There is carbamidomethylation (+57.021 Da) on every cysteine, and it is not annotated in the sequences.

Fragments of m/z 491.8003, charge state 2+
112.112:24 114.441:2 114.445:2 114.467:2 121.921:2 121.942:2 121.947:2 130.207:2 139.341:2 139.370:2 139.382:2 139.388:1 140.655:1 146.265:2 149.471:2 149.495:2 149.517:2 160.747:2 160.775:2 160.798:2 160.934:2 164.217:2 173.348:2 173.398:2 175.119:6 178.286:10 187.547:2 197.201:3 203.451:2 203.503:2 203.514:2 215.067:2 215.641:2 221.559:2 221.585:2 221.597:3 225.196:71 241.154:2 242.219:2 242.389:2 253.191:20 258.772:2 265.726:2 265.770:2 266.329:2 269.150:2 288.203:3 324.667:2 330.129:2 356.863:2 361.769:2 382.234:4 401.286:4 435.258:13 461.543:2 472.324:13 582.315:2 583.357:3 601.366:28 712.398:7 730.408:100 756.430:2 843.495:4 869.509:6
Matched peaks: 175.119 = y1+ +R | 288.203 = y2+ +L | 401.286 = y3+ +L | 472.324 = y4+ +A | 601.366 = y5+ +E | 730.408 = y6+ +E | 843.495 = y7+ +L | 253.191 = b2+ +(+26.02)-LL | 382.234 = b3+ +E | 582.315 = b5+ +EA | 583.357 = y5-H2O+ | 712.398 = y6-H2O+ | 112.112 = a1+ | 225.196 = a2+ | 330.129 = int. EEA
Possible peptides: {"(+26.02)-LLEEALLR": "likely"}

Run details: Species: Homo sapiens. Experimental condition: strain: U2OS; material: cells; genotype: overexpression of TMEM55B-GFP; extract: GFP immunoprecipitation, gel bands. Digestion of the proteins employed trypsin. Setup: Orbitrap Fusion Lumos, HCD.